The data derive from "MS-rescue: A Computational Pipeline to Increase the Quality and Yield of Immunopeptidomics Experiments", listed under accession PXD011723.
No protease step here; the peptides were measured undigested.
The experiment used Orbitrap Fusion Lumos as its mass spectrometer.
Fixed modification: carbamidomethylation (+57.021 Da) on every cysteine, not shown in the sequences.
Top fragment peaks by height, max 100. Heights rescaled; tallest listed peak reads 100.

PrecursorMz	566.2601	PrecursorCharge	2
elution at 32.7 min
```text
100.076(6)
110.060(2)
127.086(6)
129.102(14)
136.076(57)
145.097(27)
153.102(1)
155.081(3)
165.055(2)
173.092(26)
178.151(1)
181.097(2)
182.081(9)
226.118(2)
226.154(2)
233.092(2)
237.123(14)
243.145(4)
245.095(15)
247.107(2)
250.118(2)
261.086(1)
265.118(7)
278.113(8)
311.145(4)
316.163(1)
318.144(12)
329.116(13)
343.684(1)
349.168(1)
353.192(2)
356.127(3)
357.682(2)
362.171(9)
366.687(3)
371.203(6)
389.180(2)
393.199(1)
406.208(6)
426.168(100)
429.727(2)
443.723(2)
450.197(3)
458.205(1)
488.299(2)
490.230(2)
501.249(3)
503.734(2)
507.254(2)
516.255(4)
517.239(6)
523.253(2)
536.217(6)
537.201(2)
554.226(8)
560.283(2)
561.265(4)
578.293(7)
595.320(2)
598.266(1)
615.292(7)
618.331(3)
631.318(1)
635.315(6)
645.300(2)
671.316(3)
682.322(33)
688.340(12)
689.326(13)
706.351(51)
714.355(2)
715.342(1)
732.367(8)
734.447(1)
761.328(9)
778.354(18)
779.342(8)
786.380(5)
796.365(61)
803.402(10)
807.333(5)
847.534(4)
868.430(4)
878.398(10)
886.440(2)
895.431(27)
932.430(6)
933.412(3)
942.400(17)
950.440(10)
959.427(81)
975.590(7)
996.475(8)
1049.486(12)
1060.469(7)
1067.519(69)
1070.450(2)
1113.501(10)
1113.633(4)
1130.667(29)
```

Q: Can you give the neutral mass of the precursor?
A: The expression (m/z − 1.00728) × 2 evaluates to 1130.506 Da.

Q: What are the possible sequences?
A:
  ATYNKQPM[+15.9949]Y (99%)

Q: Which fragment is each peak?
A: {"182.081": "y1+", "329.116": "y2+", "426.168": "y3+", "554.226": "y4+", "682.322": "y5+", "796.365": "y6+", "959.427": "y7+", "1060.469": "y8+", "173.092": "b2+", "450.197": "b4+", "578.293": "b5+", "706.351": "b6+", "803.402": "b7+", "950.440": "b8+", "265.118": "y2-CH4SO+", "362.171": "y3-CH4SO+", "490.230": "y4-CH4SO+", "536.217": "y4-H2O+", "537.201": "y4-NH3+", "732.367": "y6-CH4SO+", "779.342": "y6-NH3+", "895.431": "y7-CH4SO+", "942.400": "y7-NH3+", "996.475": "y8-CH4SO+", "155.081": "b2-H2O+", "318.144": "b3-H2O+", "560.283": "b5-H2O+", "561.265": "b5-NH3+", "688.340": "b6-H2O+", "689.326": "b6-NH3+", "786.380": "b7-NH3+", "393.199": "b7-H2O++", "886.440": "b8-CH4SO+", "932.430": "b8-H2O+", "933.412": "b8-NH3+", "145.097": "a2+", "226.118": "internal-QP", "243.145": "internal-NK", "245.095": "internal-PM[+15.9949]", "250.118": "internal-YN-CO", "278.113": "internal-YN", "371.203": "internal-NKQ", "406.208": "internal-YNK", "501.249": "internal-KQPM[+15.9949]", "507.254": "internal-TYNK", "136.076": "immonium Y"}

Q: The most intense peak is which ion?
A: The peak at m/z 426.168 comes from y3+, that is, the last 3 residues (PMY), charge 1+.

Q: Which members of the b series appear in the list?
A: b2, b4, b5, b6, b7 and b8.

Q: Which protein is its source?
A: DNA (cytosine-5)-methyltransferase 3A (DNMT3A, Q9Y6K1), residues 357 to 365.